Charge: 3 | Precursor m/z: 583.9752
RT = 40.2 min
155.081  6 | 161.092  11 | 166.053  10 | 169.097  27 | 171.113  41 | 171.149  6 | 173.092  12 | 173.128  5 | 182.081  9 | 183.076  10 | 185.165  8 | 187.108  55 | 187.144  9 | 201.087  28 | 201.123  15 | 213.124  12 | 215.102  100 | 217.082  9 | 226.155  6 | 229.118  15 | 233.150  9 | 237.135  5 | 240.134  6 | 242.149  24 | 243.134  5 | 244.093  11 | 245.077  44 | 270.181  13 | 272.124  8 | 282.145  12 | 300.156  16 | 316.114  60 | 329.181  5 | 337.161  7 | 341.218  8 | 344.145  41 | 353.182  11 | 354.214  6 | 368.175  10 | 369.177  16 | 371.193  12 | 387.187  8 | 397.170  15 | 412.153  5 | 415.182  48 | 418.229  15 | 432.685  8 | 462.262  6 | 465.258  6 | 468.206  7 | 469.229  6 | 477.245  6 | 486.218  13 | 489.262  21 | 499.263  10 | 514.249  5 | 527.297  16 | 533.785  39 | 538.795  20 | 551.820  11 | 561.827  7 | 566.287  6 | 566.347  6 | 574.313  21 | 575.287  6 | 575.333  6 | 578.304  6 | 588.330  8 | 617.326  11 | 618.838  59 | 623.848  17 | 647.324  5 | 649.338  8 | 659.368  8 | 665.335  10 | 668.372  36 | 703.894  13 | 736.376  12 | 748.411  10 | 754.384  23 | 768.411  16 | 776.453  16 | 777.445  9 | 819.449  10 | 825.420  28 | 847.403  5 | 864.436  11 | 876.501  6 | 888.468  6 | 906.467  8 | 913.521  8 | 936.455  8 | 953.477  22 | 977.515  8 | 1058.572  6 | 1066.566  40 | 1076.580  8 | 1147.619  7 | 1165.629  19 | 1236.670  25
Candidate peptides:
#1 VDEAVAVLQAHQAKEAA	99%
Formula: C75H124N22O26
Mass error: -1.1 ppm
Bonds covered: 13 of 16
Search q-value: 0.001
Protein: Polyadenylate-binding protein 1 (PABPC1, P11940)
Protein positions: 607-623
Observed mass: 1748.904 Da
Residues whose order the peaks leave open: V1-D2, K14-E15
Fragment matches:
161.092,y2
418.229,y4
489.262,y5
617.326,y6
754.384,y7
825.420,y8
953.477,y9
477.245,y9 2+
1066.566,y10
533.785,y10 2+
1165.629,y11
1236.670,y12
618.838,y12 2+
668.372,y13 2+
703.894,y14 2+
768.411,y15 2+
215.102,b2
344.145,b3
415.182,b4
514.249,b5
272.124,y3-H2O
736.376,y7-H2O
936.455,y9-NH3
1147.619,y11-H2O
574.313,y11-H2O 2+
659.368,y13-H2O 2+
397.170,b4-H2O
187.108,a2
387.187,a4
578.304,parent-NH3 3+
171.113,int(AV)
173.092,int(EA-CO)
183.076,int(EA-H2O)
201.087,int(EA)
217.082,int(DE-CO)
242.149,int(LQ)
245.077,int(DE)
270.181,int(VAV)
282.145,int(EAV-H2O)
300.156,int(EAV)
316.114,int(DEA)
329.181,int(AKE)
337.161,int(QAH)
341.218,int(VLQ)
371.193,int(EAVA)
465.258,int(HQAK)

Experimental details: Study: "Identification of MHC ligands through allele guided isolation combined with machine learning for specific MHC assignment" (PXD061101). The sample originates from Homo sapiens. The study tests how the acetonitrile concentration used to elute MHC class I ligands from C18 cartridges changes which ligands are recovered, including modified peptides and allele-specific ligands. Immunoprecipitated MHC eluates from one cell line lysate were split and eluted with 5%, 20%, 35%, 50% acetonitrile or a sequential mix. The data also support a new MHC class I ligand prediction algorithm. Experimental condition: strain: LP-1; material: cell line MHC class I immunopeptides; extract: sequential acetonitrile elution (mix). Prep note: protease digestion skipped. Tandem mass spectra were obtained on Q Exactive by means of HCD fragmentation.